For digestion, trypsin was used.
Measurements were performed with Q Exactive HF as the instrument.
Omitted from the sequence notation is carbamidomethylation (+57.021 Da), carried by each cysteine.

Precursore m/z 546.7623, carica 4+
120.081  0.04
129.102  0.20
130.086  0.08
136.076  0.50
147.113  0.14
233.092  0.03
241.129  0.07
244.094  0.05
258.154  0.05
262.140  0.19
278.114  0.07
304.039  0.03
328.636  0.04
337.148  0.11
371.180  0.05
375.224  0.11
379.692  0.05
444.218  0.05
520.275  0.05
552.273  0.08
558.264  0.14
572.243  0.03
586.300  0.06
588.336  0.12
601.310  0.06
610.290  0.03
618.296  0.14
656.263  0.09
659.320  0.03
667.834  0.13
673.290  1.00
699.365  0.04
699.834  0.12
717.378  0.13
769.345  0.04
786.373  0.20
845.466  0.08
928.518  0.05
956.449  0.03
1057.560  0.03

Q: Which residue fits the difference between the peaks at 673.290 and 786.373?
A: Measured gap 113.083 versus residue mass 113.084: a match to leucine or isoleucine (L/I).

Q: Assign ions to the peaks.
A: 129.102 y1-H2O; 130.086 y1-NH3; 136.076 immonium Y; 147.113 y1; 241.129 b2-NH3; 244.094 NE internal; 258.154 b2; 262.140 y2; 278.114 YN internal; 328.636 b6-NH3 2+; 337.148 b6 2+; 375.224 y3; 444.218 b4; 552.273 y10-H2O 2+; 558.264 b5; 586.300 y11-CH4SO 2+; 588.336 y6; 618.296 y11 2+; 656.263 b6-NH3; 667.834 y12-CH4SO 2+; 673.290 b6; 699.365 y7-H2O; 699.834 y12 2+; 717.378 y7; 769.345 b7-NH3; 786.373 b7; 845.466 y8

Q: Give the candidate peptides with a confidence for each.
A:
1. TREGNDLYNEM(+15.99)KEGGVLDK: very strong

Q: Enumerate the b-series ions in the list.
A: b2, b4, b5, b6 and b7.

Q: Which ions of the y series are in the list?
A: y1, y2, y3, y6, y7, y8, y11 and y12.

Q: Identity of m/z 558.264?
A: That's b5 at m/z 558.264, in other words the first 5 residues (TREGN), charge 1+.

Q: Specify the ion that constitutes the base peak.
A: It is b6 at m/z 673.290: the first 6 residues (TREGND), charge 1+.